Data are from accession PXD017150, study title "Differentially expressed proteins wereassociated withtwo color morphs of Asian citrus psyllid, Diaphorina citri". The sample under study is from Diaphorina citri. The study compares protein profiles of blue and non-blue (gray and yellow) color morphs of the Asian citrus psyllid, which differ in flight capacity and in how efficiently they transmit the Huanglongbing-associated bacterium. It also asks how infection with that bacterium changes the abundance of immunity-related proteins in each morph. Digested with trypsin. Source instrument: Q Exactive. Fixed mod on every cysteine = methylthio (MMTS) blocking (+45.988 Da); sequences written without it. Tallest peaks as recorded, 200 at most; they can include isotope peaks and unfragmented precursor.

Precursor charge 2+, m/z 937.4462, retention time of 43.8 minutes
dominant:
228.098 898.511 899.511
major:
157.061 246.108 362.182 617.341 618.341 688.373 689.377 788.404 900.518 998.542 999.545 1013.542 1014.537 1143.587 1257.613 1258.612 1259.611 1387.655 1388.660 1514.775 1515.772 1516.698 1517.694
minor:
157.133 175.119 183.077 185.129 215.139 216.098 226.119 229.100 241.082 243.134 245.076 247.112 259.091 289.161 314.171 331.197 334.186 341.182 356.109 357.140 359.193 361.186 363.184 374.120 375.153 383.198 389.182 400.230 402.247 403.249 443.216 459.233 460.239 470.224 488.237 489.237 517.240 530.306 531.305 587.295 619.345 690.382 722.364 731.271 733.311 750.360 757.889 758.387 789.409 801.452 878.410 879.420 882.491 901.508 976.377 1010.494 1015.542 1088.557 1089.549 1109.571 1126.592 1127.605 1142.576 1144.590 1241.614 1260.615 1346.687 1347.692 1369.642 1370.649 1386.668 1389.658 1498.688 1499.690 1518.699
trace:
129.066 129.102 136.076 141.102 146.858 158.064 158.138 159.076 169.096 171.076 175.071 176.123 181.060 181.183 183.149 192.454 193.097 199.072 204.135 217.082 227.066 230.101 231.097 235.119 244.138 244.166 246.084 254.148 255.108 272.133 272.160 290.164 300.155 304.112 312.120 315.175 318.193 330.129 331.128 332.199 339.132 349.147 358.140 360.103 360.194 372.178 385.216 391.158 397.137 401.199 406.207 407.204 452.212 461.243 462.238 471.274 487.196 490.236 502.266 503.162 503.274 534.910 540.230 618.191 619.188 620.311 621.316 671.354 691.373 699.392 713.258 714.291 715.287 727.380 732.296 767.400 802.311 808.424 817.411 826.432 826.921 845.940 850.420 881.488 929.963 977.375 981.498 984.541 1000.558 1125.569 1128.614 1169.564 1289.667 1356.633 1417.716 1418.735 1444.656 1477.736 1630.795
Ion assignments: y8 898.511 | b3-H2O 228.098 | b3 246.108 | y6 688.373 | y5 617.341 | y5 iso1 618.341 | y9 1013.542 | b2-H2O 157.061 | y11 1257.613 | y2 289.161 | y3 402.247 | y1 175.119 | b4 359.193 | y10 1142.576 | y12 1386.668 | b5 488.237 | b3-H2O iso1 229.100 | y4 530.306 | a4 331.197 | b3 iso1 247.112 | y13-NH3 1498.688 | int ALE 314.171 | int ALEE 443.216 | y12-NH3 iso1 1370.649 | b5-H2O 470.224 | y3 iso1 403.249 | b5 iso1 489.237 | y12-NH3 1369.642 | y7 801.452 | y5 iso2 619.345 | int EED-H2O 356.109 | y13-NH3 iso1 1499.690 | y4 iso1 531.305 | int EED 374.120 | b4-H2O 341.182 | a5 460.239 | b9 976.377 | y8-NH3 881.488 | int DED 360.103 | b7-H2O 714.291 | int LEE 372.178 | b7 732.296 | int EEDE 503.162 | b9 iso1 977.375 | y10-NH3 1125.569 | a4 iso1 332.199 | y6-NH3 671.354 | b4 iso1 360.194 | int ALE iso1 315.175 | y11-H2O(2+) 620.311 | y15(2+) 850.420 | y3-NH3 385.216 | b2 175.071 | int SAL 272.160 | y2 iso1 290.164 | int SAL-H2O 254.148 | y2-NH3 272.133 | b2-H2O iso1 158.064 | y1 iso1 176.123
Proposed sequence: SSALEEDEDPIASQLNR
Confidence: very high, 99%
Mods: none
Backbone bonds with an ion: 15 of 16
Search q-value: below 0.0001
Protein's organism: Diaphorina citri
Precursor neutral mass: 1872.878 Da